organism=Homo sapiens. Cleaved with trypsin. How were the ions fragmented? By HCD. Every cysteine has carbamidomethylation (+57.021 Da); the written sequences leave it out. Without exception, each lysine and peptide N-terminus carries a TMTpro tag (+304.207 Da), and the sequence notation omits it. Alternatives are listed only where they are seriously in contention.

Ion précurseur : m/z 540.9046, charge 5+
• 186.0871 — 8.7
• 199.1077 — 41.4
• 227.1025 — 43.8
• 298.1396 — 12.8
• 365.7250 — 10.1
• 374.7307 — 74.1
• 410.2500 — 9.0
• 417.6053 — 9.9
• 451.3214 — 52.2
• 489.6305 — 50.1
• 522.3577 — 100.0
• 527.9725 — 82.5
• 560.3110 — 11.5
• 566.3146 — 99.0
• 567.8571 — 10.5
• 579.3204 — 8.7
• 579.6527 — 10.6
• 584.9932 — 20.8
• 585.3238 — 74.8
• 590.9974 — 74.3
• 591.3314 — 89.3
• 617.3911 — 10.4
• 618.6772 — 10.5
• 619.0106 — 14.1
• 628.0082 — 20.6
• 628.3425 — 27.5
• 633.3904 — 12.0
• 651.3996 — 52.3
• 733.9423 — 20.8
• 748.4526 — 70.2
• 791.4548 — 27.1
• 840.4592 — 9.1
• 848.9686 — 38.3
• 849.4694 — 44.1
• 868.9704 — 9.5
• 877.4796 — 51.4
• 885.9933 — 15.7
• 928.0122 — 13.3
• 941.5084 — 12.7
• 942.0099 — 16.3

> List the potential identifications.
RPLRPQVVTDDDGQAPEAK (prob. 0.99)

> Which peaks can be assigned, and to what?
451.32: y1; 522.36: y2; 651.40: y3; 748.45: y4; 374.73: y4 2+; 410.25: y5 2+; 417.61: b8 3+; 733.94: b10 2+; 489.63: b10 3+; 791.45: b11 2+; 527.97: b11 3+; 848.97: b12 2+; 566.31: b12 3+; 877.48: b13 2+; 585.32: b13 3+; 941.51: b14 2+; 628.01: b14 3+; 633.39: y3-H2O; 365.73: y4-H2O 2+; 567.86: b7-NH3 2+; 617.39: b8-NH3 2+; 840.46: b12-NH3 2+; 868.97: b13-NH3 2+; 186.09: int(GQ); 199.11: int(PE-CO); 227.10: int(PE); 298.14: int(APE); 628.34: b14 3+ M+1; 849.47: b12 2+ M+1; 942.01: b14 2+ M+1

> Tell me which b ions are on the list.
b8, b10, b11, b12, b13 and b14.

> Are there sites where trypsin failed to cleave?
Count: 0.

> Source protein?
Adipocyte plasma membrane-associated protein (APMAP, Q9HDC9), residues 11 to 29.

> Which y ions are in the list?
y1, y2, y3, y4 and y5.